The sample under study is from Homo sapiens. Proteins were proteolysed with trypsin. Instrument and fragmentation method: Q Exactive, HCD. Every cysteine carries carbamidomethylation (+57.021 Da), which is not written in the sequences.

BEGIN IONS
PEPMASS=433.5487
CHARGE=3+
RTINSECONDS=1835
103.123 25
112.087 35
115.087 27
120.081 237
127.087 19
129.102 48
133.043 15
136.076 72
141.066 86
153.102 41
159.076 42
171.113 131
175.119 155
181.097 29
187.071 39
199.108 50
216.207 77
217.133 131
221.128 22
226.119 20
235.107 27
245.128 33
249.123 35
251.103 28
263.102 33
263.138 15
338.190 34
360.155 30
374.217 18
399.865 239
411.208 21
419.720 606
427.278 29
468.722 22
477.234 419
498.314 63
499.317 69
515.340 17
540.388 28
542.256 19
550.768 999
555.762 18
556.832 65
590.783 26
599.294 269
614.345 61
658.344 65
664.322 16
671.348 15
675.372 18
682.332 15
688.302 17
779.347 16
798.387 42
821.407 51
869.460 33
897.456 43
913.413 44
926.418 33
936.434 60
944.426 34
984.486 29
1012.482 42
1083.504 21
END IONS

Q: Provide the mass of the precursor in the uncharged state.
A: First m/z − 1.00728, then × 3: 1297.624 Da.

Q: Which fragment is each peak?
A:
y1	175.119
y4	515.340
y5	675.372
y5 2+	338.190
y6 2+	419.720
y7 2+	477.234
y8 2+	550.768
y9 2+	599.294
y9 3+	399.865
b2	199.108
y3-NH3	427.278
y4-NH3	498.314
y5-NH3	658.344
y6-NH3	821.407
y6-NH3 2+	411.208
y7-NH3	936.434
y7-NH3 2+	468.722
y8-NH3	1083.504
y8-NH3 2+	542.256
y9-NH3 2+	590.783
b2-H2O	181.097
a2	171.113
PF-CO internal	217.133
FD-CO internal	235.107
PF internal	245.128
FD internal	263.102
PFD internal	360.155
imm R-NH3	112.087
imm F	120.081
imm C(cam)	133.043
imm Y	136.076

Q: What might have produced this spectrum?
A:
1. TPFDYCALRR, near certain